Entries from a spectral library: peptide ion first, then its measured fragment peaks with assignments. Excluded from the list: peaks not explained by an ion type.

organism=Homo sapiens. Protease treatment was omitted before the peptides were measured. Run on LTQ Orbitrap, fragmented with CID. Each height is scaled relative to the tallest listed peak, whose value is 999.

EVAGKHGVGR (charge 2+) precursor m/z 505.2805
201.12	14	a2
232.14	14	y2
257.16	36	internal AGK
263.15	18	y5++
282.14	15	b3-H2O
355.71	15	y7++
388.23	122	y4
391.22	131	y8++
440.76	43	y9++
467.26	14	b5-H2O
485.27	21	b5
496.28	999	prec-H2O++
525.29	370	y5
604.32	43	b6-H2O
653.39	18	y6
710.41	38	y7
760.41	18	b8-H2O
781.44	54	y8
Posterior probability: 99%

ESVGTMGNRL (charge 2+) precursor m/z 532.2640
288.20	70	y2
298.14	103	b3-H2O
328.17	25	internal GNR
355.16	60	b4-H2O
365.69	76	y7-H2O++
374.69	41	y7++
402.25	94	y3
415.22	167	y8-H2O++
424.23	262	y8++
456.21	275	b5-H2O
457.71	233	b9-H2O++
459.27	999	y4
466.72	129	b9++
474.22	38	b5
523.26	193	prec-H2O++
587.25	166	b6-H2O
590.31	731	y5
605.26	66	b6
644.27	44	b7-H2O
691.36	221	y6
730.37	48	y7-H2O
731.35	36	y7-NH3
748.38	625	y7
847.45	130	y8
914.42	154	b9-H2O
Posterior probability: 99%

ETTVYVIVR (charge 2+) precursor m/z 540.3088
274.19	143	y2
387.27	473	y3
413.20	339	b4-H2O
416.26	55	y7-H2O++
431.21	44	b4
486.34	344	y4
576.27	272	b5-H2O
649.40	999	y5
675.34	338	b6-H2O
748.47	56	y6
788.42	140	b7-H2O
849.52	96	y7
887.49	63	b8-H2O
Posterior probability: 99%